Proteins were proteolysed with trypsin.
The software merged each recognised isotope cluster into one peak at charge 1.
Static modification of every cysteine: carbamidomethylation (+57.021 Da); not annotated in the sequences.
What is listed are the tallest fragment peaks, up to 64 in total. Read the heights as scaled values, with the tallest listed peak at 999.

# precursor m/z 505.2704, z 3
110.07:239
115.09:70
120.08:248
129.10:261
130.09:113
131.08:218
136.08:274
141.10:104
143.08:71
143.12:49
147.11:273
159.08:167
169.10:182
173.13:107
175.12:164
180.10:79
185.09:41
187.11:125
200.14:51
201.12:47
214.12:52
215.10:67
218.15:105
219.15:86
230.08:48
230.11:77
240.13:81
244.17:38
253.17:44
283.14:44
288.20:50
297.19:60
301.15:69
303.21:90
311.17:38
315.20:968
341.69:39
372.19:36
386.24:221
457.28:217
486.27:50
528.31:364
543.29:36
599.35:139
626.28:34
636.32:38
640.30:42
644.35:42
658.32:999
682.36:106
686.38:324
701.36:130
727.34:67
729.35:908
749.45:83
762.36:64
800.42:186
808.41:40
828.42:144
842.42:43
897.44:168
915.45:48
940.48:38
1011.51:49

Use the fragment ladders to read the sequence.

Taking the precursor at m/z 505.2704 with its charge of 3+, we get a neutral mass of 1512.789 Da.

For the y series, read from the C-terminus and start from water plus a proton (19.018):
y1 147.11: +128.09 = K
y2 218.15: +71.04 = A
y3 315.20: +97.05 = P
y4 386.24: +71.04 = A
y5 457.28: +71.04 = A
y6 528.31: +71.03 = A
y7 599.35: +71.04 = A
y8 686.38: +87.03 = S
Subtracting the last y ion from MH+: 827.42 = a gap, left open

b ladder, starting at 1.007 for a proton, read from the N-terminus:
b? 486.27: +485.26 = a gap, left open
b? 543.29: +57.02 = G
b? 658.32: +115.03 = D
b? 729.35: +71.03 = A
b? 828.42: +99.07 = V
b? 915.45: +87.03 = S

What the steps support is [485.26 Da]GDAVSAAAAPAK; they leave the rest open.

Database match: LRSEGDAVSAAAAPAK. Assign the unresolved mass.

485.26 = LRSE (calculated 485.260)
Peptide mass: 1512.790 Da (calculated).

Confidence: 99%
Annotated peaks: AA-CO internal (115.09); y1-H2O (129.10); y1-NH3 (130.09); SA-CO internal (131.08); AP-CO internal (141.10); AA internal (143.08); y1 (147.11); SA internal (159.08); AP internal (169.10); VS internal (187.11); y2-H2O (200.14); y2-NH3 (201.12); AAA internal (214.12); y2 (218.15); SAA internal (230.11); AAP internal (240.13); b2-NH3 (253.17); y3-H2O (297.19); SAAA internal (301.15); AAAP internal (311.17); y3 (315.20); y4 (386.24); y5 (457.28); b4 (486.27); y6 (528.31); b5 (543.29); y7 (599.35); b6-H2O (640.30); b6 (658.32); y8 (686.38); a7 (701.36); b7 (729.35); a8 (800.42); b8 (828.42); b9-H2O (897.44); b9 (915.45); y12-NH3 (1011.51)